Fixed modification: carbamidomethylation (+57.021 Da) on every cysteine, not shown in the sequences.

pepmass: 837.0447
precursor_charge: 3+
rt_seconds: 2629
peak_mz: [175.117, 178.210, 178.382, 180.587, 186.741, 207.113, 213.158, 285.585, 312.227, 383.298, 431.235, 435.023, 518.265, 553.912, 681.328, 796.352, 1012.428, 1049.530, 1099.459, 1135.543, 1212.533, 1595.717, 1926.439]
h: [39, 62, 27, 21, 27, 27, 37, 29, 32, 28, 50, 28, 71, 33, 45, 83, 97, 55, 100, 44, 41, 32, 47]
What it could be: {"AYTSMNSSNLEVLSSEDYSGAQR": "90%"}
Molecular formula: C103H161N29O42S | Mass error: +1.9 ppm | Explained intensity: 56% | Bond coverage: 8 of 22 | Protein match: CobQ/CobB/MinD/ParA nucleotide binding domain-containing protein (MSMEG_0067, A0QNJ7) | Protein's organism: Mycolicibacterium smegmatis
Peak annotations: y1+ at 175.117, a2+ at 207.113, internal VL at 213.158, y4+ at 431.235, y5+ at 518.265, y6+ at 681.328, y7+ at 796.352, y9+ at 1012.428, y10+ at 1099.459, y11+ at 1212.533

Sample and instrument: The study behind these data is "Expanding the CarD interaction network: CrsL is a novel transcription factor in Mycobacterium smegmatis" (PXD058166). Species of origin: Mycolicibacterium smegmatis. Experimental condition: material: cells; genotype: CarD-FLAG; treatment: anhydrotetracycline induction; dose: 1 ng/mL anhydrotetracycline; time: stationary phase (24 h); medium: Middlebrook 7H9 with 0.2% glycerol and 0.05% Tween 80; extract: anti-FLAG immunoprecipitation eluate. The digest was prepared with trypsin. The instrument in this experiment was Orbitrap Fusion Lumos; ions were fragmented by HCD.